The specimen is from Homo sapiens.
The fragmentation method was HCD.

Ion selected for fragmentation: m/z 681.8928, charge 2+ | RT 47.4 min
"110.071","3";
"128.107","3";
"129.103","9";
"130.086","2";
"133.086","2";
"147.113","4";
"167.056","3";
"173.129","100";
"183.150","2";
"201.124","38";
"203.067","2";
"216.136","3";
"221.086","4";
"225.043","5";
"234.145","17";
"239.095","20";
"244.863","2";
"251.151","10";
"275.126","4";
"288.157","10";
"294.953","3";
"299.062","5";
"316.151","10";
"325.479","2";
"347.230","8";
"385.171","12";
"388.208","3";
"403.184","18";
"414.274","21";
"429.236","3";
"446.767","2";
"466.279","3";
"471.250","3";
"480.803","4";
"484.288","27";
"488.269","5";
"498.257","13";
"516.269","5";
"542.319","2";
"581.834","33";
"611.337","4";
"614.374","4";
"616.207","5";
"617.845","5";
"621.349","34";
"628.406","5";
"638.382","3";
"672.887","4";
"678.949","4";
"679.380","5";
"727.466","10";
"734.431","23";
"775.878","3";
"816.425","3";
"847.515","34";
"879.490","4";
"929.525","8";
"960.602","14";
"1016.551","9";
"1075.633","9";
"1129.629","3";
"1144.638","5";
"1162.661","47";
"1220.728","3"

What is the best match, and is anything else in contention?
* SISDILLHHLSK (confidence 99%)

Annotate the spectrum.
110.071: immonium H, 129.103: y(1)-H2O, 130.086: y(1)-NH3, 147.113: y(1), 173.129: a(2), 201.124: b(2), 203.067: internal-SD, 216.136: y(2)-H2O, 234.145: y(2), 251.151: internal-LH, 275.126: internal-HH, 288.157: b(3), 316.151: internal-ISD, 347.230: y(3), 385.171: b(4)-H2O, 388.208: internal-LHH, 403.184: b(4), 429.236: internal-ISDI, 466.279: y(4)-H2O, 480.803: y(8) 2+, 484.288: y(4), 488.269: a(5), 498.257: b(5)-H2O, 516.269: b(5), 581.834: y(10) 2+, 611.337: b(6)-H2O, 621.349: y(5), 638.382: y(11) 2+, 672.887: parent-H2O 2+, 734.431: y(6), 847.515: y(7), 879.490: b(8), 960.602: y(8), 1016.551: b(9), 1075.633: y(9), 1129.629: b(10), 1144.638: y(10)-H2O, 1162.661: y(10)

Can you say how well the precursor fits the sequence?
+3.2 ppm, based on a calculated m/z of 681.8906.

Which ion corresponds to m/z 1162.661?
m/z 1162.661 is labelled y(10), which refers to the last 10 residues (SDILLHHLSK), charge 1+.

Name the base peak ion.
Peak m/z 173.129 -> a(2): the first 2 residues (SI), charge 1+, minus CO.